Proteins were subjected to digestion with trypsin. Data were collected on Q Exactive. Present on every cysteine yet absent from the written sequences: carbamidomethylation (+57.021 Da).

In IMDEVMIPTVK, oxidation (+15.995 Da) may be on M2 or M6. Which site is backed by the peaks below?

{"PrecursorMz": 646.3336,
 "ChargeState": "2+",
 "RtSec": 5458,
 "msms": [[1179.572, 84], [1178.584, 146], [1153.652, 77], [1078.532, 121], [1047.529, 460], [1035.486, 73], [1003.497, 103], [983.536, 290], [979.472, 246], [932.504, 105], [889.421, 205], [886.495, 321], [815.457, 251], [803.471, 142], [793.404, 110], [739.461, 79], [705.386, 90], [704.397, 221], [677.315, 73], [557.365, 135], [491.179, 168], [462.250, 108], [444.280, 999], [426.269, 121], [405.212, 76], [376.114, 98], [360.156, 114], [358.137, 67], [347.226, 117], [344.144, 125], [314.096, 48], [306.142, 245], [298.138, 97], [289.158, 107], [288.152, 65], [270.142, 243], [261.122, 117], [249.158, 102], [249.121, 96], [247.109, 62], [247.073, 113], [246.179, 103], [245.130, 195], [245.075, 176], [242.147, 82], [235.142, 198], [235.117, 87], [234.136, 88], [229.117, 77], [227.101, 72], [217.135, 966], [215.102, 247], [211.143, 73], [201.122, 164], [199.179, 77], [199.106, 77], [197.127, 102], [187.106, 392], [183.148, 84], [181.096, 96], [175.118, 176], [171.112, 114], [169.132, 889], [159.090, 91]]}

Ion evidence (b2 at 245.130, y6 at 704.397 and y9 at 1047.529) fits M6, not M2. The modification is on M6: IMDEVM[+15.9949]IPTVK.

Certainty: very high, 99%
Peak assignments:
* 246.179 = y2 +VK
* 347.226 = y3 +T
* 444.280 = y4 +P
* 557.365 = y5 +I
* 704.397 = y6 +M[+15.9949]
* 803.471 = y7 +V
* 932.504 = y8 +E
* 1047.529 = y9 +D
* 1178.584 = y10 +M
* 245.130 = b2 +IM
* 360.156 = b3 +D
* 426.269 = y4-H2O
* 739.461 = y7-CH4SO
* 983.536 = y9-CH4SO
* 217.135 = a2
* 344.144 = internal DEV
* 376.114 = internal MDE
* 491.179 = internal DEVM[+15.9949]